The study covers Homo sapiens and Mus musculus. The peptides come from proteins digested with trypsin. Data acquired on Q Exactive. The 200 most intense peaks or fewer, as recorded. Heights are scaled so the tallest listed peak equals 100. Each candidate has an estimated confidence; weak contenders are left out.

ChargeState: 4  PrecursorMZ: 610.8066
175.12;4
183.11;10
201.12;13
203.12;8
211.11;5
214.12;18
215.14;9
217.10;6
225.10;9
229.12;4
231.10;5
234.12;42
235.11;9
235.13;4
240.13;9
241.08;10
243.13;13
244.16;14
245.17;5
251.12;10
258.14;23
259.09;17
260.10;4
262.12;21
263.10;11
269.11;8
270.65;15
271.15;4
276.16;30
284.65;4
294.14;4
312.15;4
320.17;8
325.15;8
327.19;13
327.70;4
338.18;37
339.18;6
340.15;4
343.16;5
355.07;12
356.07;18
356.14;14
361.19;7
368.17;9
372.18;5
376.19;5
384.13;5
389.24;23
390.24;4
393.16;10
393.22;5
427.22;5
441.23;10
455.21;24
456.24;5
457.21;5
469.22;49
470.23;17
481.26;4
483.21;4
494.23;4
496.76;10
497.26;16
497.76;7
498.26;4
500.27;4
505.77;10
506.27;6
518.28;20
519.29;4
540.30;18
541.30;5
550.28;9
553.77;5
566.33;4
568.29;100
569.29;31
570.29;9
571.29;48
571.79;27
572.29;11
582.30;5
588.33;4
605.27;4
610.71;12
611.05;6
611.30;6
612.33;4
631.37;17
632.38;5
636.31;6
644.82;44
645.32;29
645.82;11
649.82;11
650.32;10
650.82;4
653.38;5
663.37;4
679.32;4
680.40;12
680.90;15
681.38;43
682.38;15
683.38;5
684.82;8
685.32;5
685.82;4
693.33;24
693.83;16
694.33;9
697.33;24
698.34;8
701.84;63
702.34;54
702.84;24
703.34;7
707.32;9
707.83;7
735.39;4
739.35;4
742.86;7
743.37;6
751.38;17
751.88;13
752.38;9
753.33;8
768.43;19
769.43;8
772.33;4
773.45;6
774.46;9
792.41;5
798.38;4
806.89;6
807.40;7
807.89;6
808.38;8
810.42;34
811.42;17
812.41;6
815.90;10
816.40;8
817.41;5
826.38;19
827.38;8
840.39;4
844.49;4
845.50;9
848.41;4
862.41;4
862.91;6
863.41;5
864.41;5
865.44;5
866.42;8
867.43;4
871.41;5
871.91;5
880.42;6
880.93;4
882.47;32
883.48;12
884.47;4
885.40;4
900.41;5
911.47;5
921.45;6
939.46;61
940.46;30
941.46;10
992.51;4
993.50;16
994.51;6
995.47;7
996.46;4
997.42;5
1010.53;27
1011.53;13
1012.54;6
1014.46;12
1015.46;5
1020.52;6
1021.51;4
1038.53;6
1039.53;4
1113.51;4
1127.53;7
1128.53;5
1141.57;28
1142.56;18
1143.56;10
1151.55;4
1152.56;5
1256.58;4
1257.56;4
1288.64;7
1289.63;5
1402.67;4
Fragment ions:
y2 +EK	276.16
y3 +I	389.24
y4 +E	518.28
y5 +L	631.37
y6 +H	768.43
y7 +N	882.47
y8 +Q	1010.53
y8^2+	505.77
y9 +M	1141.57
y9^2+	571.29
y10 +F	1288.64
y10^2+	644.82
y11 +N	1402.67
y11^2+	701.84
y12^2+ +V	751.38
y13^2+ +E	815.90
y14^2+ +E	880.42
b2 +IS	201.12
b3 +H	338.18
b4 +M	469.22
b5 +V	568.29
b5^2+	284.65
b6 +I	681.38
b7 +E	810.42
b8 +E	939.46
b9 +V	1038.53
b10 +N	1152.56
y2-18	258.14
y4-18	500.27
y7-17	865.44
y8-18	992.51
y8-17	993.50
y8-18^2+	496.76
y8-17^2+	497.26
y10-17^2+	636.31
y11-17^2+	693.33
y12-17^2+	742.86
y13-18^2+	806.89
y14-18^2+	871.41
b2-18	183.11
b3-18	320.17
b5-18	550.28
b7-18	792.41
b8-18	921.45
b9-18	1020.52
a4	441.23
a5	540.30
a6	653.38
a8	911.47
internal-EV-18	211.11
internal-VN	214.12
internal-IE-28	215.14
internal-SH	225.10
internal-EV	229.12
internal-EE-28	231.10
internal-NF-28	234.12
internal-EE-18	241.08
internal-IE	243.13
internal-EE	259.09
internal-MQ	260.10
internal-NF	262.12
internal-HM	269.11
internal-EVN-18	325.15
internal-EVN	343.16
internal-SHM	356.14
internal-VNF	361.19
internal-HMV	368.17
internal-IEE	372.18
internal-NFM	393.16
internal-SHMV	455.21
internal-HMVI	481.26
internal-NHLE	494.23
b3 isotope	339.18
y3 isotope	390.24
b4 isotope	470.23
y8-17^2+ isotope	497.76
y8-17^2+ 2nd isotope	498.26
y8^2+ isotope	506.27
y4 isotope	519.29
a5 isotope	541.30
b5 isotope	569.29
b5 2nd isotope	570.29
y9^2+ isotope	571.79
y9^2+ 2nd isotope	572.29
y10^2+ isotope	645.32
y10^2+ 2nd isotope	645.82
b6 isotope	682.38
b6 2nd isotope	683.38
y11-17^2+ isotope	693.83
y11-17^2+ 2nd isotope	694.33
y11^2+ isotope	702.34
y11^2+ 2nd isotope	702.84
y11^2+ 3rd isotope	703.34
y12-17^2+ isotope	743.37
y12^2+ isotope	751.88
y12^2+ 2nd isotope	752.38
y6 isotope	769.43
y13-18^2+ isotope	807.40
b7 isotope	811.42
y13^2+ isotope	816.40
y14^2+ isotope	880.93
y7 isotope	883.48
y7 2nd isotope	884.47
b8 isotope	940.46
b8 2nd isotope	941.46
y8-17 isotope	994.51
y8 isotope	1011.53
y8 2nd isotope	1012.54
b9 isotope	1039.53
y9 isotope	1142.56
y9 2nd isotope	1143.56
Possible sequences:
* ISHMVIEEVNFMQNHLEIEK	99%
PTMs: none | Molecular formula: C107H170N28O33S2 | Explained intensity: 74% | Cleavages seen: 17 of 19 | Order not fixed by the main ion series: I1-S2, E19-K20